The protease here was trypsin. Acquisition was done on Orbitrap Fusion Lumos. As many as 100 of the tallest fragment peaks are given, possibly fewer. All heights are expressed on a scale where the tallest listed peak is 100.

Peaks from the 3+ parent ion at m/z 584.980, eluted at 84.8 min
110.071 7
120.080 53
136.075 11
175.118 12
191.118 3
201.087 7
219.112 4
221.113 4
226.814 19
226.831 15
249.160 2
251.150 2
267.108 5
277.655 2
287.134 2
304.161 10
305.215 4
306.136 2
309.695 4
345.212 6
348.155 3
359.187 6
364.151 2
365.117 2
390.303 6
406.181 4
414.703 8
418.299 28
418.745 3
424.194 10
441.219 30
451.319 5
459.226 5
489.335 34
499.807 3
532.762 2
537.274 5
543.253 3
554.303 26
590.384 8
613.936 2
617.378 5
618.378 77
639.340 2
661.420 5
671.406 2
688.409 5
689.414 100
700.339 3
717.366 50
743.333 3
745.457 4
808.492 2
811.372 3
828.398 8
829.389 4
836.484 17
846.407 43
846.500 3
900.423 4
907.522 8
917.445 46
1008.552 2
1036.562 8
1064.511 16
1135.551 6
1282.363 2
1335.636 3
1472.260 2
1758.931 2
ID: [+304.2071]-LAEAFAEYLHER 99%
Modifications: a TMTpro tag on the N-terminus
Elemental formula: C74[13C]7H122N18[15N]2O23
Monoisotopic mass: 1751.9167 Da
Intensity explained: 88%
Bonds covered: 11 of 11
Measured neutral mass: 1751.918 Da
What each peak is: imm. H at 110.071, imm. F at 120.080, imm. Y at 136.075, y1 at 175.118, AF-CO internal at 191.118, AE internal at 201.087, AF internal at 219.112, y3++ at 221.113, LH internal at 251.150, HE internal at 267.108, y4++ at 277.655, y2-NH3 at 287.134, y2 at 304.161, whole tag at 305.215, EAF internal at 348.155, y5++ at 359.187, AEY internal at 364.151, a1 at 390.303, y6-H2O++ at 414.703, b1 at 418.299, y3-NH3 at 424.194, y3 at 441.219, y7++ at 459.226, b2 at 489.335, y8++ at 532.762, y4-NH3 at 537.274, EYLH internal at 543.253, y4 at 554.303, a3 at 590.384, b3 at 618.378, a4 at 661.420, b4-H2O at 671.406, b4 at 689.414, y5-NH3 at 700.339, y5 at 717.366, a5 at 808.492, y6-H2O at 828.398, y6-NH3 at 829.389, b5 at 836.484, y6 at 846.407, y7-NH3 at 900.423, b6 at 907.522, y7 at 917.445, b7 at 1036.562, y8 at 1064.511, y9 at 1135.551, y11 at 1335.636